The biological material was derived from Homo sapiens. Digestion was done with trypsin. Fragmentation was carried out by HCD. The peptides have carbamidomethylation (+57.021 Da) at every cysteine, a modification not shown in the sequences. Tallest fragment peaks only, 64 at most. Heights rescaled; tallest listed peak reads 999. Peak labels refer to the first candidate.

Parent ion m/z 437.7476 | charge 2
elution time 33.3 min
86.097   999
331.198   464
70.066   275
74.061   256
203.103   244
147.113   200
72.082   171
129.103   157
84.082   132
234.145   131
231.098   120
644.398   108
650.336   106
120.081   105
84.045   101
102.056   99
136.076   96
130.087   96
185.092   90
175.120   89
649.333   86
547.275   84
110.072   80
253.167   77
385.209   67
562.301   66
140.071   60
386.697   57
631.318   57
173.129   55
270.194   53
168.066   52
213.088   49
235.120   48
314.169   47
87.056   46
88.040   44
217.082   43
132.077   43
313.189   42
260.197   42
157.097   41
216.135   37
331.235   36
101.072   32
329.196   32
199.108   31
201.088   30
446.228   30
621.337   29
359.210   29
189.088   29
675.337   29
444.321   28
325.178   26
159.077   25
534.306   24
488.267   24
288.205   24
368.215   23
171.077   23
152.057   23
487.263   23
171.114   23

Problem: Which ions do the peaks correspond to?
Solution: [(74.061, "a1"), (84.045, "imm E-H2O"), (84.082, "imm K-NH3"), (86.097, "imm L/I"), (102.056, "imm E"), (129.103, "y1-H2O"), (130.087, "y1-NH3"), (147.113, "y1"), (203.103, "a2"), (213.088, "b2-H2O"), (231.098, "b2"), (260.197, "y2"), (314.169, "int(AEI)"), (331.235, "y3"), (385.209, "int(AEIA)"), (444.321, "y4"), (644.398, "y6")]

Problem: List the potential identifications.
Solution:
#1 TEAEIALK | 99%
Probably mixed in: IRYESLTDPSK (3+), giving y2 234.145, b2 270.194, y3 331.198, y4 446.228, y5 547.275, b4 562.301, b5 649.333